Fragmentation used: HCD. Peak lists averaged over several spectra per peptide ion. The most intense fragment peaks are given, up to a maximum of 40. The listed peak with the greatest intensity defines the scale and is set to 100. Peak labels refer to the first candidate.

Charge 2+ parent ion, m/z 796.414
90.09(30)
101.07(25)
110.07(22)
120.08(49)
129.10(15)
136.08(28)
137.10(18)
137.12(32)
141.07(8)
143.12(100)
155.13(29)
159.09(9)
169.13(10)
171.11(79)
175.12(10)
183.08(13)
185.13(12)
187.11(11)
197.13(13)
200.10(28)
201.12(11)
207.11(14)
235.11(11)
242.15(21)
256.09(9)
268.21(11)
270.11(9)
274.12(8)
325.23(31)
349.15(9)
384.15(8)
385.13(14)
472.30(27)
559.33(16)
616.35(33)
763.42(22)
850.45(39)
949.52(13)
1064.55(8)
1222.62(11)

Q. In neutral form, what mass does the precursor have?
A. 1590.813 Da; that is (m/z − 1.00728) times 2.

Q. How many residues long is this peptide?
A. Peptide length = 16 residues.

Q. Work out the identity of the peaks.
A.
101.07 imm(Q)
120.08 imm(F)
137.12 y1-H2O
143.12 a2
155.13 y1
171.11 b2
185.13 internal-LA
187.11 internal-VS
200.10 internal-AQ
207.11 internal-SF-CO
235.11 internal-SF
242.15 b3
268.21 y2
325.23 y3
349.15 internal-GSFG
472.30 y4
559.33 y5
616.35 y6
763.42 y7
850.45 y8
949.52 y9
1064.55 y10
1222.62 y12

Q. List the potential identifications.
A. GLAQGTDVSFGSFGLK[Label:13C(6)15N(2)]
Estimated confidence: high
Alternative assignments: none

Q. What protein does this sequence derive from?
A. Large ribosomal subunit protein uL16 (rplP, P0ADY7), residues 19 to 34.

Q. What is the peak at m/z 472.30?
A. mz=472.30; ion=y4; description=the last 4 residues (FGLK), charge 1+

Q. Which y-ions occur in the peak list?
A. y1, y2, y3, y4, y5, y6, y7, y8, y9, y10 and y12.